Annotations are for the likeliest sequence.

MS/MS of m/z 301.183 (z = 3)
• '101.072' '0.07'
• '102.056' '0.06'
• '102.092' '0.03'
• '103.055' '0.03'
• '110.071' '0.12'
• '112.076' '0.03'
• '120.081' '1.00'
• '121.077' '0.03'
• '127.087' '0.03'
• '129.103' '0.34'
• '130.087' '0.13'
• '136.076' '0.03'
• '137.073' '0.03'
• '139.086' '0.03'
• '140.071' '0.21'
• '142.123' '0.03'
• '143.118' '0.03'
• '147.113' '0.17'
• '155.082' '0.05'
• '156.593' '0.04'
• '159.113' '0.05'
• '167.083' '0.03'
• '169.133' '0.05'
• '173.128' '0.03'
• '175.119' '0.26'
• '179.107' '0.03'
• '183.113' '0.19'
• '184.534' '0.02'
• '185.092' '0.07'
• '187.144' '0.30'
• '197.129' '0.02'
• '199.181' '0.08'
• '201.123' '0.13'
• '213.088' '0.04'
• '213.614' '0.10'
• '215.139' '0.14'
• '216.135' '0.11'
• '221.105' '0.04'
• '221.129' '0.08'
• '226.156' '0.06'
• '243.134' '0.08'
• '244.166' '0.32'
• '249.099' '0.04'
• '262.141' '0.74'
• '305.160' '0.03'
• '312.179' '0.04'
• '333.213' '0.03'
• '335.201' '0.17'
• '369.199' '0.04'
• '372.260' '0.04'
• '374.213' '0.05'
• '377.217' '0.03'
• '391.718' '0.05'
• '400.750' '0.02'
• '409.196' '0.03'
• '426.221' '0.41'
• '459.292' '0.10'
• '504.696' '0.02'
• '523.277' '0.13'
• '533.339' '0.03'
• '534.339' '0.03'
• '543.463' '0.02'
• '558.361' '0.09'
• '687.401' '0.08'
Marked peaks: 102.06 immonium E, 129.10 y1-H2O, 130.09 y1-NH3, 147.11 y1, 187.14 a2, 197.13 b2-H2O, 215.14 b2, 226.16 y2-H2O, 244.17 y2, 335.20 y6-H2O++, 372.26 y3, 400.75 y7++, 459.29 y4, 558.36 y5, 687.40 y6
Top hit: TIEVSKPK [confident, 99%]
Mods: none | Chemical formula: C40H72N10O13 | Explained intensity: 29% | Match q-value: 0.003 | Protein match: Uncharacterized protein (LOC112290888, A9T876) | Species: Physcomitrium patens | Neutral mass: 900.527 Da | Stretches of unproven order: none

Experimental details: In terms of species, the sample is from Physcomitrium patens. Sample conditions: material: protonema; treatment: high light; time: 1 h; mixed genotypes: wild type background (plastid roGFP2 sensor line) and gr1 knockout. The peptides come from proteins digested with trypsin. Acquisition details: instrument Q Exactive, fragmentation HCD.